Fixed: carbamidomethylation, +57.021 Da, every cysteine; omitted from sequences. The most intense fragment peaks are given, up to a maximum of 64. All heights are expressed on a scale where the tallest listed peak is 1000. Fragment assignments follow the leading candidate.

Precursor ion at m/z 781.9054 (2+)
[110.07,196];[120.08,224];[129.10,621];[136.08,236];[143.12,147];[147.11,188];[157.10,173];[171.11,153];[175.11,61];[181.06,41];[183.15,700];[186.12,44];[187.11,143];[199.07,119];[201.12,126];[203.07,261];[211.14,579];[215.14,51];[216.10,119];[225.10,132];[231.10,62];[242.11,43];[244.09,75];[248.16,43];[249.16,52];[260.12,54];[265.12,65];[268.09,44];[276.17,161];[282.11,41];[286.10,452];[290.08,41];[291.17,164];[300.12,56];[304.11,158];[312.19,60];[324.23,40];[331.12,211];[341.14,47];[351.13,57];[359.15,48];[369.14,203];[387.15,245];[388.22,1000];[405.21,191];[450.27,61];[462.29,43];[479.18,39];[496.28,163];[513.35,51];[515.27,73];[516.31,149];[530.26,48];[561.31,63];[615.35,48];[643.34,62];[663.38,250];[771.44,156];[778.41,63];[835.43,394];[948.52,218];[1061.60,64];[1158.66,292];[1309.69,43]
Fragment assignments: 147.11 y1 +K; 291.17 y3 +SG; 388.22 y4 +P; 516.31 y5 +K; 663.38 y6 +F; 778.41 y7 +D; 835.43 y8 +G; 948.52 y9 +I; 1061.60 y10 +L; 1158.66 y11 +P; 203.07 b2 +SD; 304.11 b3 +T; 129.10 y1-H2O; 186.12 y2-H2O; 187.11 y2-NH3; 286.10 b3-H2O; 387.15 b4-H2O; 143.12 IG-CO internal; 171.11 IG internal; 183.15 PL-CO internal; 211.14 PL internal; 242.11 PSG internal; 276.17 FK internal; 312.19 TPL internal; 324.23 PLI internal; 496.28 PLIGD internal; 643.34 PLIGDF internal; 120.08 F immonium
Possible sequences:
#1 SDTTPLIGDFKPSGK (almost certain, 99%)
Modified residues: none | Formula: C69H111N17O24 | Calculated monoisotopic mass: 1561.7988 Da | Precursor mass error: -1.6 ppm | Explained intensity: 69% | Measured neutral mass: 1561.796 Da | Cleavage: one end was not made by the enzyme

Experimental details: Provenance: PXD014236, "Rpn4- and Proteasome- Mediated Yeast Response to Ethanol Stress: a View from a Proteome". In terms of species, the sample is from Saccharomyces cerevisiae. Recorded for this sample: medium: YPD. The sample was digested using trypsin. Instrument of acquisition: Q Exactive HF.